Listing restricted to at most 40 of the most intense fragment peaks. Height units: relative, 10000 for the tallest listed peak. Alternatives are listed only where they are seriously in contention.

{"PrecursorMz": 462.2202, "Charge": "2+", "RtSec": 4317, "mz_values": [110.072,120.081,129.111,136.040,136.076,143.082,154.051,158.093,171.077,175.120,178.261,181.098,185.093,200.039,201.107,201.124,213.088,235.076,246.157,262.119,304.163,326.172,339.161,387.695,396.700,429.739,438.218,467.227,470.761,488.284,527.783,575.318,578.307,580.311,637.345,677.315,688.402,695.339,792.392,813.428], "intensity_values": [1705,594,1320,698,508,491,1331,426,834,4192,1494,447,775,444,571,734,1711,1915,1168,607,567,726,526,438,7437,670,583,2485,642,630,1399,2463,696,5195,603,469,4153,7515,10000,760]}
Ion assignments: [(175.120, "y1 +R"), (304.163, "y2 +E"), (467.227, "y3 +Y"), (580.311, "y4 +L"), (695.339, "y5 +D"), (792.392, "y6 +P"), (396.700, "y6(2+)"), (158.093, "y1-NH3"), (387.695, "y6-H2O(2+)"), (201.107, "a2"), (185.093, "PD-CO internal"), (213.088, "PD internal"), (326.172, "PDL internal"), (136.076, "immonium Y")]
Top candidate: MPDLYER (99%)
Precursor error: +4.3 ppm | Intensity explained: 61% | Bonds covered: 6 of 6 | From protein: Hypothetical conserved protein (RHE_CH01529, Q2KA04) | Measured neutral mass: 922.426 Da | Order not shown by the fragments: none

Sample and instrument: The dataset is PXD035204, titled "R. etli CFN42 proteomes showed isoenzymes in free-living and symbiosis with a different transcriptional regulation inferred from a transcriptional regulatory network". Sample source (organism): Rhizobium etli CFN 42. Sample conditions: strain: CFN42; material: bacteroids from root nodules; setting: symbiosis with Phaseolus vulgaris; time: 18 days post-inoculation. The enzyme used for digestion was trypsin. The measurements used LTQ as the mass spectrometer and HCD for fragmentation.